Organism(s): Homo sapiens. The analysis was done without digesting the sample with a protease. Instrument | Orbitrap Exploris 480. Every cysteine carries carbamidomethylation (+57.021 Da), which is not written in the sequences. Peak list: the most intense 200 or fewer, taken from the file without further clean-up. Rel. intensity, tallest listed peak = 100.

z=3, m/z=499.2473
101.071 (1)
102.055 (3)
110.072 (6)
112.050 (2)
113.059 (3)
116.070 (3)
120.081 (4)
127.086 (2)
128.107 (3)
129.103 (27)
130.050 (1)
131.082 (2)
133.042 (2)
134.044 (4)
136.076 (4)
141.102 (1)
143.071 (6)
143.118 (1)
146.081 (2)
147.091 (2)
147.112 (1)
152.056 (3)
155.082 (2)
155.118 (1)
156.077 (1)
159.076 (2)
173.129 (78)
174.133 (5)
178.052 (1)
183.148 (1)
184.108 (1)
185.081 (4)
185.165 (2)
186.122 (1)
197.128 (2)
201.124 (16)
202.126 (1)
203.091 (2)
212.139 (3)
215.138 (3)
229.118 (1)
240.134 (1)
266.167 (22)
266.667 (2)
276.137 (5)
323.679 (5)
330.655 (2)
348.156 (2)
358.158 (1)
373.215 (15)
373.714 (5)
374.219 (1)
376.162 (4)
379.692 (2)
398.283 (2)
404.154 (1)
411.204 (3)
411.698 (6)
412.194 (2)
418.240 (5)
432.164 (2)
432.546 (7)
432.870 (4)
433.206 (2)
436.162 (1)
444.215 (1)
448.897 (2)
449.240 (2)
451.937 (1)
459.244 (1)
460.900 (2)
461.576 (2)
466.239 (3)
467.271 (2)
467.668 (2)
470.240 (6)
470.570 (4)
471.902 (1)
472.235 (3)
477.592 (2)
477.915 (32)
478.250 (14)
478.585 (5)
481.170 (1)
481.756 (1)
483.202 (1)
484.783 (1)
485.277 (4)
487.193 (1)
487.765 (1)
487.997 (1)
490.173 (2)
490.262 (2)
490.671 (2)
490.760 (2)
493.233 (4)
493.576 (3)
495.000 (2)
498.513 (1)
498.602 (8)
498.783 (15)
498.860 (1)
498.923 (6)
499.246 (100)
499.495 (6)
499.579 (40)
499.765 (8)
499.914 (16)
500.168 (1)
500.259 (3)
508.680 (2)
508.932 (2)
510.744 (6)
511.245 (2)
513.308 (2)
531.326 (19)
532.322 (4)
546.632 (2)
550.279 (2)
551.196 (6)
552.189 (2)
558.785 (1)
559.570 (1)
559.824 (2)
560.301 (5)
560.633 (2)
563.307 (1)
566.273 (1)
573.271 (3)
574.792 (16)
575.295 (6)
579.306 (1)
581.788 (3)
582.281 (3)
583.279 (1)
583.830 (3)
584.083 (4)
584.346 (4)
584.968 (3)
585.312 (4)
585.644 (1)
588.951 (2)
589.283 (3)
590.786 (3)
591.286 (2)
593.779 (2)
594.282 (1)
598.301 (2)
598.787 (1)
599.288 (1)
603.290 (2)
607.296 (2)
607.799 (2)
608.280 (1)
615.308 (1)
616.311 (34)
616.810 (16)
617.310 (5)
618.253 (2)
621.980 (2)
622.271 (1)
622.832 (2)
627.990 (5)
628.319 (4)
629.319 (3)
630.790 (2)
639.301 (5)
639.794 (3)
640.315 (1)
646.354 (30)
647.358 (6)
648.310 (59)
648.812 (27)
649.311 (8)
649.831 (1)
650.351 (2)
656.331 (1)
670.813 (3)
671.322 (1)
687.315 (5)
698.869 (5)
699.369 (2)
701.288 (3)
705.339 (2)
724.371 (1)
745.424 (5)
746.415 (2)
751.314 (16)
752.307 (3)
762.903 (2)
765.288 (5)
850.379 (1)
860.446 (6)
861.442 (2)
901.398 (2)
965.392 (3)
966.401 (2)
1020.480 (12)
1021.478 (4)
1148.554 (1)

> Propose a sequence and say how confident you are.
1) SIM[Oxidation]KCDVDIRKD	secure, 99%

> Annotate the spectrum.
499.246 (precursor(3+)) | 173.129 (a2) | 648.310 (y10(2+)) | 499.579 (precursor(3+) isotope) | 616.311 (y10-64(2+)) | 477.915 (precursor-64(3+)) | 646.354 (y5) | 648.812 (y10(2+) isotope) | 266.167 (y4(2+)) | 531.326 (y4) | 201.124 (b2) | 574.792 (y9(2+)) | 616.810 (y10-64(2+) isotope) | 499.914 (precursor(3+) 2nd isotope) | 751.314 (b6) | 373.215 (y6(2+)) | 478.250 (precursor-64(3+) isotope) | 1020.480 (y8) | 649.311 (y10(2+) 2nd isotope) | 510.744 (y8(2+)) | 647.358 (y5 isotope) | 575.295 (y9(2+) isotope) | 470.240 (y11(3+)) | 860.446 (y7) | 551.196 (int M[Oxidation]KCD) | 418.240 (y3) | 745.424 (y6) | 276.137 (int M[Oxidation]K) | 478.585 (precursor-64(3+) 2nd isotope) | 323.679 (y5(2+)) | 617.310 (y10-64(2+) 2nd isotope) | 174.133 (a2 isotope) | 687.315 (b6-64) | 639.301 (y10-18(2+)) | 373.714 (y6(2+) isotope) | 1021.478 (y8 isotope) | 470.570 (y11(3+) isotope) | 376.162 (b6(2+)) | 134.044 (y1) | 639.794 (y10-17(2+)) | 493.576 (precursor-17(3+)) | 133.042 (Imm-C(cam)) | 348.156 (b3) | 266.667 (y4(2+) isotope) | 511.245 (y8(2+) isotope) | 850.379 (b7) | 566.273 (y9-17(2+)) | 229.118 (int DI) | 202.126 (b2 isotope) | 374.219 (y6(2+) 2nd isotope)